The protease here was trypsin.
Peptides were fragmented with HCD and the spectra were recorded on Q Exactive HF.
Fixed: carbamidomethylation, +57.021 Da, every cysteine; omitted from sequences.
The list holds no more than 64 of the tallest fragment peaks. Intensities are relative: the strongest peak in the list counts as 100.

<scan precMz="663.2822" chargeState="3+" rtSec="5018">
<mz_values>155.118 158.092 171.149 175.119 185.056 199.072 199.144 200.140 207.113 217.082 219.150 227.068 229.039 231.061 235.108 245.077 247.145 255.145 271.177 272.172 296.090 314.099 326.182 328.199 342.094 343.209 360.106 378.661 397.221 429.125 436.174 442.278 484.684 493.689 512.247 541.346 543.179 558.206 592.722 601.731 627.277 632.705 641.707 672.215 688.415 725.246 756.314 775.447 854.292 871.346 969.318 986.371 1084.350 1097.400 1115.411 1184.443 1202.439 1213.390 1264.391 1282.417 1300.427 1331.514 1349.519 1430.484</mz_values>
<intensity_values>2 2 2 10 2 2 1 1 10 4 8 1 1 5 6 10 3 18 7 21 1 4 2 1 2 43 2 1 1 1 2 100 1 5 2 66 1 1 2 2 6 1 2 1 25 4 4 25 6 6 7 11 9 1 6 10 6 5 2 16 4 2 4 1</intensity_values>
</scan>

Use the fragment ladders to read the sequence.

With m/z 663.2822 and charge 3+, the precursor has a neutral mass of 1986.825 Da.

y series (read from the C-terminus; start 19.018, water plus a proton):
y1 175.119: +156.101 = R
y2 272.172: +97.053 = P
y3 343.209: +71.037 = A
y4 442.278: +99.069 = V
y5 541.346: +99.068 = V
y6 688.415: +147.069 = F
y7 775.447: +87.032 = S
Intact peptide (MH+) less the final y ion: 1212.39 = a stretch of undetermined residues

The b ladder begins at 1.007 (a proton) and is read from the N-terminus:
b2 200.140: +199.133 = a gap (could be A + K, in either order)
b3 271.177: +71.037 = A
b4 328.199: +57.022 = G
b 725.246: +397.047 = a stretch of undetermined residues
b 854.292: +129.046 = E
b 969.318: +115.026 = D
b 1084.350: +115.032 = D
b 1213.390: +129.040 = E
b 1300.427: +87.037 = S

Together the steps give {199.133}AG{397.047}EDDESFVVAPR, with each open stretch written as its mass.

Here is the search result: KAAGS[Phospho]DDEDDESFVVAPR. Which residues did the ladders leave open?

The gap of 199.133 is KA, calculated 199.132.
The gap of 397.047 is S[Phospho]DD, calculated 397.052.
The whole peptide comes to 1986.821 Da, against 1986.825 measured.

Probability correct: 0.99
Fragment annotation:
442.28,y(4)+
541.35,y(5)+
343.21,y(3)+
688.42,y(6)+
775.45,y(7)+
272.17,y(2)+
255.15,y(2)-NH3+
1282.42,b(12)-H2O+
986.37,b(10)-H3PO4+
245.08,internal DE
175.12,y(1)+
207.11,internal SF-CO
1084.35,b(10)+
219.15,internal FV-CO
271.18,b(3)+
969.32,b(9)+
871.35,b(9)-H3PO4+
627.28,b(7)-H3PO4+
854.29,b(8)+
235.11,internal SF
1115.41,b(11)-H3PO4+
1202.44,b(12)-H3PO4+
231.06,internal DD
493.69,b(10)-H3PO4++
1213.39,b(11)+
217.08,internal ES
725.25,b(7)+
756.31,b(8)-H3PO4+
1349.52,b(13)-H3PO4+
1300.43,b(12)+
247.15,internal FV
326.18,y(3)-NH3+
171.15,internal VV-CO
601.73,b(12)-H3PO4++
342.09,internal DDE-H2O
512.25,b(6)-H3PO4+
158.09,y(1)-NH3+
641.71,b(12)-H2O++
436.17,b(9)-H3PO4++
199.07,internal ES-H2O
360.11,internal DDE
200.14,b(2)+
199.14,internal VV
397.22,b(5)-H3PO4+
328.20,b(4)+
378.66,b(8)-H3PO4++
558.21,b(11)-H3PO4++
227.07,internal DE-H2O